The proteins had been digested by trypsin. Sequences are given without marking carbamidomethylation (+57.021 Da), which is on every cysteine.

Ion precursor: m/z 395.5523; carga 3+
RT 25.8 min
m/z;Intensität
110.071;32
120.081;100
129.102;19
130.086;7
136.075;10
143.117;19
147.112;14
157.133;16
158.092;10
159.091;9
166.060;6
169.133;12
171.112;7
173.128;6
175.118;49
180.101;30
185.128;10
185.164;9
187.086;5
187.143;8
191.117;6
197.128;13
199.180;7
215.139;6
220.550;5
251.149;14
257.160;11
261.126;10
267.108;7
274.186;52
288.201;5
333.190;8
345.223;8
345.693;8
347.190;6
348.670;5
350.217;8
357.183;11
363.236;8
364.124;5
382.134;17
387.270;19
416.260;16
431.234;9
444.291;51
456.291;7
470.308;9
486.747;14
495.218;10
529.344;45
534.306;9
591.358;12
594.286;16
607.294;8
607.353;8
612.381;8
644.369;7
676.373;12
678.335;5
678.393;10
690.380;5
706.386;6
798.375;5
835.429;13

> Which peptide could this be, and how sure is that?
VLHEN[Deamidated]FGIVR
Reliability: 0.99

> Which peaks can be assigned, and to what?
* 110.071 = immonium H
* 120.081 = immonium F
* 143.117 = int. GI-CO
* 158.092 = y1-NH3
* 171.112 = int. GI
* 175.118 = y1
* 185.164 = a2
* 251.149 = int. LH
* 257.160 = y2-NH3
* 267.108 = int. HE
* 274.186 = y2
* 350.217 = b3
* 364.124 = int. HEN[Deamidated]-H2O
* 382.134 = int. HEN[Deamidated]
* 387.270 = y3
* 444.291 = y4
* 486.747 = y8^2+
* 495.218 = int. LHEN[Deamidated]
* 591.358 = y5
* 594.286 = b5
* 706.386 = y6
* 798.375 = b7
* 835.429 = y7

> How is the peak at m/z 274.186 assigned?
m/z 274.186 is due to y2, that is, the last 2 residues (VR), charge 1+.